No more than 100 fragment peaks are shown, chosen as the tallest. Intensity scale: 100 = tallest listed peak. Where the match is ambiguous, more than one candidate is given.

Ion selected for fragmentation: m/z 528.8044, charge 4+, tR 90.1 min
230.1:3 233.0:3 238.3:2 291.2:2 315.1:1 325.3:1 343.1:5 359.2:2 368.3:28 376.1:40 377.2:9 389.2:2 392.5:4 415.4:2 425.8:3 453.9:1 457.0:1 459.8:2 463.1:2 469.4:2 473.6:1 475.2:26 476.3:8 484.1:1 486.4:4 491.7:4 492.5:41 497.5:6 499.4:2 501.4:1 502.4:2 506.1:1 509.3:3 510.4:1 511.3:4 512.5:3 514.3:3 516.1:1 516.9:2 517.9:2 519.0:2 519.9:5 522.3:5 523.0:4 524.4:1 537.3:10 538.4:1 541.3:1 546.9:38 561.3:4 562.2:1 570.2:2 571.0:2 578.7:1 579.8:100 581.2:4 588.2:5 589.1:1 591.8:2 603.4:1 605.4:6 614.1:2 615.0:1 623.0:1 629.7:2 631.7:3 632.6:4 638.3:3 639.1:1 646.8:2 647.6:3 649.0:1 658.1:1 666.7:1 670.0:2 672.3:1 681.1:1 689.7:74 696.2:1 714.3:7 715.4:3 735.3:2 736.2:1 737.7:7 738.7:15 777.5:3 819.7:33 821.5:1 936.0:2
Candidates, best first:
1. (tmt)-K(tmt)M(ox)DVGGLSDPYVK(tmt) (85%)
Modifications: a TMT 6/10/11-plex tag on the N-terminus, a TMT 6/10/11-plex tag on K1, oxidation on M2 and a TMT 6/10/11-plex tag on K13 | Elemental formula: C86[13C]12H161N18[15N]3O27S | Theoretical neutral mass: 2111.1905 Da | Error: -1.0 ppm | Matched intensity: 32% | Cleavages seen: 4 of 12 | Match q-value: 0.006 | Measured neutral mass: 2111.188 Da | Residues the ladder does not order: K1-D9
Peak annotations:
689.7 → b9++
376.1 → y1+
819.7 → b11++
475.2 → y2+
377.2 → y1+ M+1
476.3 → y2+ M+1
638.3 → y3+
639.1 → y3+ M+1

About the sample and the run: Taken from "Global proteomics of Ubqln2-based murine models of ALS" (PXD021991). Species listed for the study: Homo sapiens and Mus musculus. Conditions of this sample: material: hippocampus; tmt channels: Ubqln2 knockout and wild type littermates mixed; method: TMT10-plex SPS-MS3, Orbitrap Fusion; fraction: 10. The sample was digested using trypsin. MS/MS fragmentation: CID. MS2 resolution: low (0.5 m/z tolerance).